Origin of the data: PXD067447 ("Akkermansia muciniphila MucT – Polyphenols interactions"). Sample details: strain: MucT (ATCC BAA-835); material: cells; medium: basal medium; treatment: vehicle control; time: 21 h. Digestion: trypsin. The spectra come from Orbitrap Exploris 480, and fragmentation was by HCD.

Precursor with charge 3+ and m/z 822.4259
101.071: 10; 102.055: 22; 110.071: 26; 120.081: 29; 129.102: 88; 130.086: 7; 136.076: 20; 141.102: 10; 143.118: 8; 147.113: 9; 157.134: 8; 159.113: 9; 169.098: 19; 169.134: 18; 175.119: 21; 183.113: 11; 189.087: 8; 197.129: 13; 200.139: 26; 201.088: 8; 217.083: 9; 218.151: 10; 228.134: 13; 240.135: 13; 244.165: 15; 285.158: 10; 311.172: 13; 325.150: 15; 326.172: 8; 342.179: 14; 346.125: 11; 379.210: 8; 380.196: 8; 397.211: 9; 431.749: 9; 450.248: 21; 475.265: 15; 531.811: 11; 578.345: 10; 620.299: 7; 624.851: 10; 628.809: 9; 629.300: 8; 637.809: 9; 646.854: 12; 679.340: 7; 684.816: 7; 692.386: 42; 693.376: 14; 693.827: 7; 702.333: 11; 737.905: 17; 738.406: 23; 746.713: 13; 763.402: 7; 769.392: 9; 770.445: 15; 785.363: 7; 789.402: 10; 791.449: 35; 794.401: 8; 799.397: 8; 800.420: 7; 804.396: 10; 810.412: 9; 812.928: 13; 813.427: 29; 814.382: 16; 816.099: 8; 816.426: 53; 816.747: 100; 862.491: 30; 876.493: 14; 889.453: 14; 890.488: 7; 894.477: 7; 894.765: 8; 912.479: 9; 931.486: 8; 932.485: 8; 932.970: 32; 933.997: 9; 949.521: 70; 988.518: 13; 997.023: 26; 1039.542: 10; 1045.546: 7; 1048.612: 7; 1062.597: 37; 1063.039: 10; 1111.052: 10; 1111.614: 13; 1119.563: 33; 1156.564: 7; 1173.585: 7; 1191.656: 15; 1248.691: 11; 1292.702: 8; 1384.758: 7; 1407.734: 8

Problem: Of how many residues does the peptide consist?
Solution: Residue count: 23.

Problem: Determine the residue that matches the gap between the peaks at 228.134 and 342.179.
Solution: A residue mass of 114.043, that of asparagine (N), matches the observed gap of 114.045.

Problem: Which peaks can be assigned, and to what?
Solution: 175.12 y1 +R; 379.21 y3 +FG; 450.25 y4 +A; 578.35 y5 +K; 692.39 y6 +N; 791.45 y7 +V; 862.49 y8 +A; 431.75 y8^2+; 949.52 y9 +S; 475.27 y9^2+; 1062.60 y10 +L; 531.81 y10^2+; 1191.66 y11 +E; 1292.70 y12 +T; 646.85 y12^2+; 1407.73 y13 +D; 889.45 y17^2+; 932.97 y18^2+ +S; 997.02 y19^2+ +K; 1119.56 y21^2+ +NM; 746.71 y21^3+; 228.13 b2 +QV; 342.18 b3 +N; 637.81 b12^2+; 702.33 b13^2+ +E; 932.49 y9-17; 988.52 y19-17^2+; 1111.05 y21-17^2+; 325.15 b3-17; 912.48 b9-17; 628.81 b12-18^2+; 629.30 b12-17^2+; 693.83 b13-17^2+; 101.07 a1; 200.14 a2; 816.43 p-18^3+; 816.75 p-17^3+; 189.09 internal DT-28; 217.08 internal DT; 285.16 internal AVN; 346.13 internal EDT; 102.06 E immonium; 120.08 F immonium

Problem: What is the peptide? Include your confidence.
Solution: QVNMKSGALEDTELSAVNKAFGR
Est. probability: 0.90
Lower-ranked matches: n/a